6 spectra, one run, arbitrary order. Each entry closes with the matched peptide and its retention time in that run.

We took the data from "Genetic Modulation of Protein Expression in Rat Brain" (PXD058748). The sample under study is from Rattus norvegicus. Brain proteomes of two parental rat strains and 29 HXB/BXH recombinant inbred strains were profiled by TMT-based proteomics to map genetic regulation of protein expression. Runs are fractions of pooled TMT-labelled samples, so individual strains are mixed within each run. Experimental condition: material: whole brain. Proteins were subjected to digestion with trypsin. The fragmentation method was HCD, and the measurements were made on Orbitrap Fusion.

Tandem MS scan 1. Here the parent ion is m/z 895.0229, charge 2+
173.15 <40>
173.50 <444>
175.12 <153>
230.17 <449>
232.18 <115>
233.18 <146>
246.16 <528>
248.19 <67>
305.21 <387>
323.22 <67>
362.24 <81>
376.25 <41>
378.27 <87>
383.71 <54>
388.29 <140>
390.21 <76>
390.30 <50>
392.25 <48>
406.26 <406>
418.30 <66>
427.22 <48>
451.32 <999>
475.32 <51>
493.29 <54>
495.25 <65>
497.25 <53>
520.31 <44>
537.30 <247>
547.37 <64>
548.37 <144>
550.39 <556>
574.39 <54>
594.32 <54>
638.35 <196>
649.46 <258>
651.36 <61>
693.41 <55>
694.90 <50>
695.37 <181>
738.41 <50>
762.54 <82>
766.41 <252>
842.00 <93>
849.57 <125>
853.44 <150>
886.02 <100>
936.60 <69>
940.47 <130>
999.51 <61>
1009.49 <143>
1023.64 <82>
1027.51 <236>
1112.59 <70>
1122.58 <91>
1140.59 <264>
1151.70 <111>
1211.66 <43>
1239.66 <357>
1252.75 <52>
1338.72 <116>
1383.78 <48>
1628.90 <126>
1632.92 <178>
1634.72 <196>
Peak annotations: 451.32 y1 | 550.39 y2 | 406.26 b1 | 305.21 intact tag | 1239.66 b10 | 1140.59 b9 | 649.46 y3 | 766.41 b5 | 537.30 b2 | 1027.51 b8 | 638.35 b3 | 695.37 b4 | 853.44 b6 | 1009.49 b8-H2O | 940.47 b7 | 849.57 y5 | 1338.72 b11 | 1151.70 y9 | 886.02 precursor-H2O++ | 1122.58 b9-H2O | 378.27 a1 | 762.54 y4 | 1023.64 y7 | 1112.59 a9 | 936.60 y6 | 999.51 a8 | 1252.75 y10 | 738.41 a5 | 1383.78 y11 | 1211.66 a10
Call: [TMTpro]-TMTGASSSLVVK[TMTpro]
Confidence: 0.99
Alternative assignments: none
RT (min): 46.7

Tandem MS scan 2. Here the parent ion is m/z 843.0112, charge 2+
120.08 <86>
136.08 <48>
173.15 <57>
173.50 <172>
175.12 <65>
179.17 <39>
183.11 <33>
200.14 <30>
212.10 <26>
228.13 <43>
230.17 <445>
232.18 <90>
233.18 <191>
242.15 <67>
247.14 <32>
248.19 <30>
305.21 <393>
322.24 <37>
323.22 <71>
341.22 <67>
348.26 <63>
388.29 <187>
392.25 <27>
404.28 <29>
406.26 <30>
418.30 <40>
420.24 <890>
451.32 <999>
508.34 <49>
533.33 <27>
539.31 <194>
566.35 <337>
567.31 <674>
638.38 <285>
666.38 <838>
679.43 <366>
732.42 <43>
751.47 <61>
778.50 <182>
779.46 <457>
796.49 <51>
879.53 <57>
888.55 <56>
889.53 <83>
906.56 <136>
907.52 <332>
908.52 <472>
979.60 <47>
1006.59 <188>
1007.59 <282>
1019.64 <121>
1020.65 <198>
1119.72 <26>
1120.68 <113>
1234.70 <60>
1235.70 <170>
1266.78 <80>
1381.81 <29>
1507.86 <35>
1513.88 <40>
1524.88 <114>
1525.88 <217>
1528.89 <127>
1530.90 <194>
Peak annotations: 451.32 y1 | 420.24 b1 | 666.38 b3 | 567.31 b2 | 779.46 b4 | 305.21 intact tag | 679.43 y3 | 566.35 y2 | 907.52 b5 | 638.38 a3 | 539.31 a2 | 1006.59 b6 | 778.50 y4 | 906.56 y5 | 1019.64 y6 | 120.08 imm. F | 889.53 y5-NH3 | 242.15 internal-IQ | 341.22 internal-VIQ | 751.47 a4 | 1234.70 b8 | 879.53 a5 | 888.55 y5-H2O | 228.13 internal-QV | 247.14 internal-FV | 200.14 internal-QV-CO | 392.25 a1
Call: [TMTpro]-DFVIQVLDK[TMTpro]
Confidence: 0.99
Alternative assignments: none
RT (min): 89.8

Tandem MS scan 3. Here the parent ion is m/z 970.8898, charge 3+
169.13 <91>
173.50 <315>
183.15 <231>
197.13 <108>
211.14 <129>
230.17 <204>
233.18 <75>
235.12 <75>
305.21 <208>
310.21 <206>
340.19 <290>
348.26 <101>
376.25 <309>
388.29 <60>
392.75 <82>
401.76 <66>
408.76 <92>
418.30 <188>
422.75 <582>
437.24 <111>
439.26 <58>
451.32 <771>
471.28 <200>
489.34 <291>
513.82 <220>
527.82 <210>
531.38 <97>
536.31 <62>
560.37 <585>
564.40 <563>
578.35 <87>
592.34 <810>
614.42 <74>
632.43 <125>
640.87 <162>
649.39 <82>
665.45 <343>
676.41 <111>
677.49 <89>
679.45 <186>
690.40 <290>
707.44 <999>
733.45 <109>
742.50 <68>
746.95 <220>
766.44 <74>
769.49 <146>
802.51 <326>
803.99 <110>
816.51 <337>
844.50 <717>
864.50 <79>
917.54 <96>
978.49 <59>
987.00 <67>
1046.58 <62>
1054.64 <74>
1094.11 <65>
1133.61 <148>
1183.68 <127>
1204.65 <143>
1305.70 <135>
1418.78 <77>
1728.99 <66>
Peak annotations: 707.44 b4 | 592.34 b8++ | 451.32 y1 | 844.50 b5 | 560.37 b3 | 422.75 b5++ | 564.40 y2 | 665.45 y3 | 816.51 a5 | 802.51 y4 | 376.25 b1 | 489.34 b2 | 340.19 internal-PIE | 690.40 b10++ | 183.15 internal-PI-CO | 746.95 b11++ | 527.82 b7++ | 305.21 intact tag | 310.21 internal-PVL | 471.28 b6++ | 679.45 a4 | 640.87 b9++ | 1133.61 y7 | 1204.65 y8 | 1305.70 y9 | 211.14 internal-PI | 1183.68 b8 | 437.24 internal-PIEP | 197.13 internal-PV | 348.26 a1 | 917.54 y5 | 169.13 internal-PV-CO | 649.39 internal-PIEPVL | 392.75 y4-H2O++ | 864.50 y13++ | 1418.78 y10 | 235.12 internal-HP | 1054.64 b7 | 766.44 y11++ | 401.76 y4++ | 1094.11 y17-NH3++ | 1046.58 y6 | 536.31 internal-PIEPV | 439.26 internal-IEPV
Call: [TMTpro]-ALAFHPIEPVLITASEDHTLK[TMTpro]
Confidence: 0.99
Alternative assignments: none
RT (min): 87.3

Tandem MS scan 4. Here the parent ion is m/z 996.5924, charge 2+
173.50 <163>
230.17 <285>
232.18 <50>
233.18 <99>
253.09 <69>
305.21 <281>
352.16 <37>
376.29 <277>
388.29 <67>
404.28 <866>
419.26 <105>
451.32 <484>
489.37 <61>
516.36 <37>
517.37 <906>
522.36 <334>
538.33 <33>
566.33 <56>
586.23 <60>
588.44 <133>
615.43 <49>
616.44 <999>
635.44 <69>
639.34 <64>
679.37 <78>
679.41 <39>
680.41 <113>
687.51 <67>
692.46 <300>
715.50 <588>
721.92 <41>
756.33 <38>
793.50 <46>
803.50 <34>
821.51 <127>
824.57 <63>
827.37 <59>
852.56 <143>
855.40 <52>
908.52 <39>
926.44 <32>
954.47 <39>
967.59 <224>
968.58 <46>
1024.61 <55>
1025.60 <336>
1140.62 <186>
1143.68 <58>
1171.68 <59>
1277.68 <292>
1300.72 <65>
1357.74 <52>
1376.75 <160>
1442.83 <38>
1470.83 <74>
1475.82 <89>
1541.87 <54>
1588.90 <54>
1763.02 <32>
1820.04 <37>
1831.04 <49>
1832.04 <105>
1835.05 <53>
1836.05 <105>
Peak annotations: 616.44 b3 | 517.37 b2 | 404.28 b1 | 715.50 b4 | 451.32 y1 | 1025.60 y7 | 522.36 y2 | 692.46 y4 | 1277.68 y9 | 305.21 intact tag | 376.29 a1 | 967.59 b6 | 1140.62 y8 | 1376.75 y10 | 852.56 b5 | 588.44 a3 | 821.51 y5 | 1475.82 y11 | 679.37 b10++ | 1470.83 b11 | 253.09 internal-HD | 635.44 y3 | 687.51 a4 | 1300.72 b9 | 639.34 y9++ | 824.57 a5 | 489.37 a2 | 1171.68 b8 | 1143.68 a8 | 1024.61 b7 | 1588.90 y12 | 1541.87 b12 | 1357.74 b10 | 968.58 y6 | 1442.83 a11 | 352.16 internal-VHD | 803.50 y5-H2O
Call: [TMTpro]-VLVVHDGFEGLAK[TMTpro]
Confidence: 0.99
Alternative assignments: none
RT (min): 67.8

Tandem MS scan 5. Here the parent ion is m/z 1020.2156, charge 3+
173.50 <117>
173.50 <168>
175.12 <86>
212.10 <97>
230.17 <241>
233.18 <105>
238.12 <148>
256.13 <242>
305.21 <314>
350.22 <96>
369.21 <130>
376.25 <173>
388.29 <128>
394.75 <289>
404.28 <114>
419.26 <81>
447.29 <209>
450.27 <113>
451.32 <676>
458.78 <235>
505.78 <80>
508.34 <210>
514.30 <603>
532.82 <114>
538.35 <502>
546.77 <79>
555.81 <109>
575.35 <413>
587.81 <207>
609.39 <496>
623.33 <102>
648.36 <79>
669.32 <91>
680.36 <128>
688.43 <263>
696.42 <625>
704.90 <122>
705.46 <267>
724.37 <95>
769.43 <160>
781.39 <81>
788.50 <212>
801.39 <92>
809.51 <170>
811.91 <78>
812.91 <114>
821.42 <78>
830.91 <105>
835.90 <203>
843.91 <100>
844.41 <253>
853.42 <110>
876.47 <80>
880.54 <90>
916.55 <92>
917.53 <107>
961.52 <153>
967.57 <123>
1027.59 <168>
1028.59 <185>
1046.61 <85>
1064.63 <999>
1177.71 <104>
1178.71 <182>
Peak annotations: 1064.63 y8 | 451.32 y1 | 696.42 y4 | 538.35 y2 | 609.39 y3 | 575.35 b3 | 305.21 intact tag | 688.43 b4 | 256.13 internal-PSA | 447.29 b2 | 1028.59 b7-CH4SO M+1 | 376.25 b1 | 809.51 y5 | 1027.59 b7-CH4SO | 238.12 internal-PSA-H2O | 369.21 internal-LPSA | 967.57 y7 | 532.82 y8++ | 1177.71 y9 | 880.54 y6 | 1046.61 y8-H2O
Call: [TMTpro]-AAQLM[Oxidation]QQM[Oxidation]ANSNGSILPSALSASK[TMTpro]
Confidence: 0.90
Alternative assignments: none
RT (min): 52.8

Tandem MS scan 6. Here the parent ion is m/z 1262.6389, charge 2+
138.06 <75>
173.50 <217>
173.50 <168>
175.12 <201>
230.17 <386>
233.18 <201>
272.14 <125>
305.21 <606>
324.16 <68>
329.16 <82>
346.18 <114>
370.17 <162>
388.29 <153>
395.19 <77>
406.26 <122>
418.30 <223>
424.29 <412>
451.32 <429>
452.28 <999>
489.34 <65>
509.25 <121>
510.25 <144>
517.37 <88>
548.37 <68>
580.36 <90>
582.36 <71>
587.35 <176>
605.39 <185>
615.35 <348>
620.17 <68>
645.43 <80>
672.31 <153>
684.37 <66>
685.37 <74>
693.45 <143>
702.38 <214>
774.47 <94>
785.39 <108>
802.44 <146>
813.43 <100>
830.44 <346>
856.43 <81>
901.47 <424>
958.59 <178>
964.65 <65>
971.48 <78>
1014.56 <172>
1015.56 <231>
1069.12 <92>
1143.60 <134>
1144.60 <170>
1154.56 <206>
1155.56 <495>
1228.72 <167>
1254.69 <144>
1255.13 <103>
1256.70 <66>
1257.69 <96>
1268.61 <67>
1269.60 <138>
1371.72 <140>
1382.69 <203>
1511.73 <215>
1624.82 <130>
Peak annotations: 452.28 b1 | 305.21 intact tag | 901.47 b5 | 424.29 a1 | 615.35 b2 | 830.44 b4 | 702.38 b3 | 1154.56 y10 | 175.12 y1 | 587.35 a2 | 1014.56 b6 | 1144.60 b7 M+1 | 370.17 internal-PSNA | 672.31 y5 | 802.44 a4 | 1143.60 b7 | 272.14 y2-NH3 | 509.25 y4 | 346.18 y3 | 785.39 y6 | 329.16 y3-NH3 | 856.43 y7 | 1268.61 y11 | 684.37 b3-H2O
Call: [TMTpro]-FYSQAIELNPSNAIYYGNR
Confidence: 0.99
Alternative assignments: none
RT (min): 81.2